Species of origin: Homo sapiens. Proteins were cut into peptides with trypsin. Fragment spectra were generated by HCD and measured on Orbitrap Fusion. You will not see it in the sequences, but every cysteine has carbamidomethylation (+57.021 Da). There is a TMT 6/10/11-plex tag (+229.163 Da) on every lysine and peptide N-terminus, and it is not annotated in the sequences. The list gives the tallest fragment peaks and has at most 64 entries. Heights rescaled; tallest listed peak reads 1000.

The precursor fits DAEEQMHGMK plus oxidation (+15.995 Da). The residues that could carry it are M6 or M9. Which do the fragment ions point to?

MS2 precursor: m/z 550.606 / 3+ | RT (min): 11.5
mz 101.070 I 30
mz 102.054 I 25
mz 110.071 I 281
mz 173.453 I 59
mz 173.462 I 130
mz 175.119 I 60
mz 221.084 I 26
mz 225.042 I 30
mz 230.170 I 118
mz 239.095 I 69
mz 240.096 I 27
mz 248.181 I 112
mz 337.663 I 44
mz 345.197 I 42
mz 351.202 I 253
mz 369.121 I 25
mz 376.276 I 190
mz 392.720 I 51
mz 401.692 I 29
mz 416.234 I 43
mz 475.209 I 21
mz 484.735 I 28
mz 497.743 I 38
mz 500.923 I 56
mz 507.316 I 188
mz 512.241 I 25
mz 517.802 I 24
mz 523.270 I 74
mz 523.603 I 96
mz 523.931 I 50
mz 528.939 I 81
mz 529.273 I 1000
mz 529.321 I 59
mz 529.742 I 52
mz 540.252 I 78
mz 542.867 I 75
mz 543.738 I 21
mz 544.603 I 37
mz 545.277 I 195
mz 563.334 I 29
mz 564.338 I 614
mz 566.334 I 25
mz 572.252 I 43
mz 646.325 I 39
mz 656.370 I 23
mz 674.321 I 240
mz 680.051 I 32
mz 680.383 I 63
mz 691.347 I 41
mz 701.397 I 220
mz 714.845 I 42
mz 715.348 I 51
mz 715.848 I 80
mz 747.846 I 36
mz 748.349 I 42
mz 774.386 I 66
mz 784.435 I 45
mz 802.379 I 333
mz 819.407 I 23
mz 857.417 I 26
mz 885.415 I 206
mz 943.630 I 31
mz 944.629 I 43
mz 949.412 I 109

Result: site M6, DAEEQM(ox)HGMK. Localization to M6 is in line with y4(2+) at 351.202, y3 at 564.338 and y4 at 701.397; localization to M9 is not.

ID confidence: secure, 99%
Peak assignments:
- 529.273: prec-CH4SO(3+)
- 564.338: y3
- 802.379: b5
- 110.071: immonium H
- 351.202: y4(2+)
- 674.321: b4
- 701.397: y4
- 885.415: b6-CH4SO
- 545.277: b3
- 376.276: y1
- 507.316: y2
- 230.170: cleaved tag
- 949.412: b6
- 774.386: a5
- 784.435: y5-CH4SO
- 572.252: b8(2+)
- 416.234: b2
- 345.197: b1
- 646.325: a4
- 544.603: prec-H2O(3+)
- 101.070: immonium Q
- 102.054: immonium E
- 543.738: b7(2+)